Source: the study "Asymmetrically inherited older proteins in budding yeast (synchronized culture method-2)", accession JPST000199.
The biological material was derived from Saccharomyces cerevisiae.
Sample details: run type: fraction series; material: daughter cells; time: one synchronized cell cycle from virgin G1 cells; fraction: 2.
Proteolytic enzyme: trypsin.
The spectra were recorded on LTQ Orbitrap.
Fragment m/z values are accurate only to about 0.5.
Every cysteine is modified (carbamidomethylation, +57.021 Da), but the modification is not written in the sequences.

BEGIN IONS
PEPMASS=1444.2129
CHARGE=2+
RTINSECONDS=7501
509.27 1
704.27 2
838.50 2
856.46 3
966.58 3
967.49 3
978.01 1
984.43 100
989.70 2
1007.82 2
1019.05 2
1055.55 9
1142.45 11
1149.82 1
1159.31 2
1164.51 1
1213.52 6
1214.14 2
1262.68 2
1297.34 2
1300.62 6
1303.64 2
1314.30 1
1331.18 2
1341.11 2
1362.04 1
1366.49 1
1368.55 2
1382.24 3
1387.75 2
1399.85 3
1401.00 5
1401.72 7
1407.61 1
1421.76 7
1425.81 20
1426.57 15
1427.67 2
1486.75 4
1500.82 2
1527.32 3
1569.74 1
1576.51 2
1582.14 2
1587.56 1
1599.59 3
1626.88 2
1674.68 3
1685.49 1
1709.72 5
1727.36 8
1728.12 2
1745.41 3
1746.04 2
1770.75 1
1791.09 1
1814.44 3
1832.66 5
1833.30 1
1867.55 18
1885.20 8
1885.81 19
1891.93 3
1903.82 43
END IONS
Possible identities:
1. GLDYYTGLIYEVVTSASAPPENASELK | highly likely
Molecular formula: C130H199N29O45 | Calculated monoisotopic mass: 2886.4175 Da | Explained intensity: 58% | Backbone bonds with an ion: 10 of 26 | Source protein: Histidine--tRNA ligase, mitochondrial (HTS1, P07263) | Taxon: Saccharomyces cerevisiae | Order not shown by the fragments: G1-I9, P19-K27
Ions assigned: y(9)-18 (966.58), y(9) (984.43), y(10) (1055.55), y(11) (1142.45), b(10) (1159.31), y(12) (1213.52), y(13) (1300.62), y(14) (1401.72), b(13) (1486.75), y(15) (1500.82), y(16) (1599.59), b(15) (1674.68), b(17) (1832.66), b(18)-18 (1885.81), y(18) (1891.93), b(18) (1903.82)